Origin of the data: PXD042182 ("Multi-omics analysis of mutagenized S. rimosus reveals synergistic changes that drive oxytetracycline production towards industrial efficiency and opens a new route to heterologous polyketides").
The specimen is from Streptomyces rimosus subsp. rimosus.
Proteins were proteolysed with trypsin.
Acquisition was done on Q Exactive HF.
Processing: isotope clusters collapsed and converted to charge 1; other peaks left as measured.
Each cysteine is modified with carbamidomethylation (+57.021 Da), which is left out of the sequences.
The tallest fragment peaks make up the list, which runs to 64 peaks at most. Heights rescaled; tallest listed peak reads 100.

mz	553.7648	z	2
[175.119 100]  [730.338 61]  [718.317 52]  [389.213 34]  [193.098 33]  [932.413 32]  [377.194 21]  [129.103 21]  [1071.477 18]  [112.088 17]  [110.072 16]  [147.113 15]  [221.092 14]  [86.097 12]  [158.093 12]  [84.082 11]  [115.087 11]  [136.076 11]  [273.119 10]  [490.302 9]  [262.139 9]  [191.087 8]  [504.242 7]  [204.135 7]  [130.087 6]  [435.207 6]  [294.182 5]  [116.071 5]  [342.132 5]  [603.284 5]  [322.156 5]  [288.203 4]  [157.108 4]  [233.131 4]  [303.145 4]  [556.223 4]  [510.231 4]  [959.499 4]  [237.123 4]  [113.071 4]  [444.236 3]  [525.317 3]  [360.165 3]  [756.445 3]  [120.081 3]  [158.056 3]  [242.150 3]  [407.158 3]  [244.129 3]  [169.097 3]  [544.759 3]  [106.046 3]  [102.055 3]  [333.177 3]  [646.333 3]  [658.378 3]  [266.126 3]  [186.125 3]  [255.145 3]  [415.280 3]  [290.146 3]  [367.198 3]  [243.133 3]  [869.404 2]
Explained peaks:
175.119 y1+
290.146 y2+
389.213 y3+
504.242 y4+
730.338 y6+
221.092 b2+
377.194 b3+
603.284 b5+
718.317 b6+
932.413 b8+
157.108 y1-H2O+
158.093 y1-NH3+
273.119 y2-NH3+
435.207 y7-NH3++
360.165 b3-NH3+
193.098 a2+
544.759 parent-H2O++
342.132 int PED
556.223 int PEDVD
102.055 Imm-E
112.088 Imm-R-NH3
136.076 Imm-Y
Best hit: GYRPEDVDR
Probability: 99%
Theoretical neutral mass: 1105.5152 Da | Precursor mass error: -0.2 ppm | Intensity explained: 64% | Backbone bonds with an ion: 6 of 8 | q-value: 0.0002 | From protein: Cellulose-binding protein (SRIMR7_24525, A0ABY3Z595) | Protein positions: 17-25 | Organism: Streptomyces rimosus | Precursor neutral mass: 1105.515 Da